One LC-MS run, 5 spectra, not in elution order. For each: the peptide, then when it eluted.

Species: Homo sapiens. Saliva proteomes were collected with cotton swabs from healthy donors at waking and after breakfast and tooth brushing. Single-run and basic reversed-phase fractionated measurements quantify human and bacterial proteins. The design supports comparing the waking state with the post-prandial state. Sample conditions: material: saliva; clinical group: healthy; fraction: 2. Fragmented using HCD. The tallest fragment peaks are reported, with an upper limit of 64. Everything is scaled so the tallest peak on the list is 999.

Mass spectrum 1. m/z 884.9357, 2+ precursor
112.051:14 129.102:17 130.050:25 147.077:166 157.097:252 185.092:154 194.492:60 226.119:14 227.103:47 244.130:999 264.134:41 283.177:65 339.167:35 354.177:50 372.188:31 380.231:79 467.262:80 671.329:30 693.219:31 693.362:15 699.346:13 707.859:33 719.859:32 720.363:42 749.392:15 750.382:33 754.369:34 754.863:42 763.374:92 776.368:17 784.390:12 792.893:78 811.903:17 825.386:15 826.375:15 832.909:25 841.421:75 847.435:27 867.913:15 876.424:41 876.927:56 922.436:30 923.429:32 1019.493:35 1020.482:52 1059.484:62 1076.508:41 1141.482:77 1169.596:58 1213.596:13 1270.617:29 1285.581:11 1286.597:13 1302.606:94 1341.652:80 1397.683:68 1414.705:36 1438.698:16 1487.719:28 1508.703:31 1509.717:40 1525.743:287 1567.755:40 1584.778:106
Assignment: SPPGKPQ[+0.9840]GPPPQGGNQPQ, 0.99
Identified fragments: y2 244.130; b16 1525.743; a2 157.097; y1 147.077; b2 185.092; y16 1584.778; y13 1302.606; b16 2+ 763.374; b5 467.262; int PPGK 380.231; y16 2+ 792.893; y17 2+ 841.421; b15 1397.683; int PGK 283.177; y11-NH3 1059.484; b12 1169.596; parent-NH3 2+ 13C 876.927; y3-H2O 354.177; y2-NH3 227.103; b16-NH3 2+ 754.863; b3-H2O 264.134; y11 1076.508; parent-NH3 2+ 876.424; b16-NH3 13C 1509.717; y16-NH3 1567.755; b4 339.167; y10 1019.493; b16-H2O 2+ 754.369; b8 750.382; y3 372.188; b16-NH3 1508.703; y9 922.436; y15 1487.719; b9 847.435; y17-NH3 2+ 832.909; y1-NH3 130.050; b17 2+ 811.903; y8 825.386; b7 693.362; y2-H2O 226.119; b15 2+ 699.346; y13-NH3 1285.581
tR = 34.0 min

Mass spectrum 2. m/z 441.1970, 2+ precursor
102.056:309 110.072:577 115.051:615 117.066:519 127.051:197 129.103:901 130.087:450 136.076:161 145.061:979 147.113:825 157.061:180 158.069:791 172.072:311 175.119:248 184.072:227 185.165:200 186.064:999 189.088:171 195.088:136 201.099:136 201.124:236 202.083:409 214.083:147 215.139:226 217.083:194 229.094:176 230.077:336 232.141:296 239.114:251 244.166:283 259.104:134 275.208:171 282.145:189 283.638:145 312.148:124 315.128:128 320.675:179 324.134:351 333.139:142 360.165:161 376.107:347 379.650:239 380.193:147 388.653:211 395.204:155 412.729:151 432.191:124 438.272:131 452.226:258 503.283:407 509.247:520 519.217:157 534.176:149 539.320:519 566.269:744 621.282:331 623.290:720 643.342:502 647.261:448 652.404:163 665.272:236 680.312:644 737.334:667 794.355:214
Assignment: SGGGGGGYGGR, 0.99
Identified fragments: b2 145.061; y6 566.269; y7 623.290; y9 737.334; y8 680.312; y5 509.247; a2 117.066; b3 202.083; int GGG 172.072; y2 232.141; y4 452.226; y1 175.119; b3-H2O 184.072; y10 794.355; b2-H2O 127.051; int GGGG 229.094; immonium Y 136.076; y6 2+ 283.638; b4 259.104; y7 2+ 312.148; parent-H2O 2+ 432.191
tR = 10.8 min

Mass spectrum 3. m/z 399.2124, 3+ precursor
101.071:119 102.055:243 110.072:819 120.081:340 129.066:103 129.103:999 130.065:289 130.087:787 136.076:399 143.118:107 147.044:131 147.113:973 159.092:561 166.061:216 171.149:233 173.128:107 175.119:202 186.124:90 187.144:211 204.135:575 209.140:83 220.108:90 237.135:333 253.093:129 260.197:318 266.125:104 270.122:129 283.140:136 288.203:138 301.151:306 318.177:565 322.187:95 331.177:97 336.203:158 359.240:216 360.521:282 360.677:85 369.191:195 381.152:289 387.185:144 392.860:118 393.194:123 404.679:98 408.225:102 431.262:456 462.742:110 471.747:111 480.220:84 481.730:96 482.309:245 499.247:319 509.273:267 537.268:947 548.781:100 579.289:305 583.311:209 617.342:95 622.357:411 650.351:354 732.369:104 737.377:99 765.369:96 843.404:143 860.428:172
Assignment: VVHQDWLNGK, 0.99
Identified fragments: y1-H2O 129.103; y1 147.113; immonium H 110.072; y1-NH3 130.087; y2 204.135; y3 318.177; immonium W 159.092; y4 431.262; int VH 237.135; y8 2+ 499.247; y3-NH3 301.151; b5 579.289; int HQD 381.152; a2 171.149; y7 860.428; b3 336.203; y7-NH3 843.404; immonium Q 101.071; y6 732.369; int HQ 266.125; y9 2+ 548.781; a6 737.377; b6 765.369; y5 617.342; y2-H2O 186.124; int VHQD 480.220; int VH-CO 209.140
tR = 45.4 min

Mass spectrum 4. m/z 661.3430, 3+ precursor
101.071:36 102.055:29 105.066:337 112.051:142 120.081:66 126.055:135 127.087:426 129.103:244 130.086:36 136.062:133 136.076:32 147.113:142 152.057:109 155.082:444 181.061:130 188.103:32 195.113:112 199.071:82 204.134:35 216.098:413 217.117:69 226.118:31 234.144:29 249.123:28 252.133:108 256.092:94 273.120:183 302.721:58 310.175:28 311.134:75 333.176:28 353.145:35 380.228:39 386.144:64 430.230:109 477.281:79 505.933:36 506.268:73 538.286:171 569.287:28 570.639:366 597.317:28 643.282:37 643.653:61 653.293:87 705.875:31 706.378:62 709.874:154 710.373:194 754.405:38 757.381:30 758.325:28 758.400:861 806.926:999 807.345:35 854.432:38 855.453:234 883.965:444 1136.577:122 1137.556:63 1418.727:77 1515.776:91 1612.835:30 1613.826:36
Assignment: SQGPPPPGKPQGPPPQGGSKS, 0.99
Identified fragments: y17 2+ 806.926; y16 2+ 758.400; y19 2+ 883.965; int GP 155.082; int GP-CO 127.087; b2 216.098; y18 3+ 570.639; y18 2+ 855.453; b15 2+ 710.373; b3 273.120; y15 2+ 709.874; y12 1136.577; int PP 195.113; int GPP 252.133; b3-NH3 256.092; b2-NH3 199.071; int PPPGK 477.281; y2-NH3 217.117; int PPGK 380.228; y9 854.432; y17 13C 1613.826; immonium Q 101.071; b4-NH3 353.145; a2 188.103; int PQ 226.118; y8 757.381; y17 1612.835; y2 234.144
tR = 32.8 min

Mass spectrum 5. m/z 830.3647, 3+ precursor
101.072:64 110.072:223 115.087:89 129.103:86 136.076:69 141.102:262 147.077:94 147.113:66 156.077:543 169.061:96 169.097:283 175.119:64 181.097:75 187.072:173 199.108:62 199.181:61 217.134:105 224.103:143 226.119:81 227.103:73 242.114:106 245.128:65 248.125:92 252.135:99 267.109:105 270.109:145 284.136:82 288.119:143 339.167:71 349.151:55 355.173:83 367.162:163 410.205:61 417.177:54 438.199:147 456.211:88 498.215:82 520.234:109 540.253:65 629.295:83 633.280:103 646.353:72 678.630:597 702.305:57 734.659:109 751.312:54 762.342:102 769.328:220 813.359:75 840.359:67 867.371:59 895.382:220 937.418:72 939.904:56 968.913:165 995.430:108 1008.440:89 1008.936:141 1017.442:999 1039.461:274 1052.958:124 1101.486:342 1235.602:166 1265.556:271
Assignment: EGTPAPFGDQSHPEPESWNAAQH, 0.99
Identified fragments: y18 2+ 1017.442; y1 156.077; y20 2+ 1101.486; int PA 169.097; y9 1039.461; y11 1265.556; int PA-CO 141.102; immonium H 110.072; y16 2+ 895.382; b2 187.072; y17 2+ 968.913; b4-H2O 367.162; b5-H2O 438.199; b3-H2O 270.109; b3 288.119; y18-NH3 2+ 1008.936; y19 2+ 1052.958; y20 3+ 734.659; y9 2+ 520.234; int PF-CO 217.134; y2-NH3 267.109; y11 2+ 633.280; b2-H2O 169.061; y18-H2O 2+ 1008.440; b5 456.211; y3 355.173; y2 284.136; y7 813.359; int TP-H2O 181.097; int PE 227.103; y5 540.253; int PF 245.128; immonium Q 101.072; int TP 199.108; int PFGD 417.177
tR = 74.7 min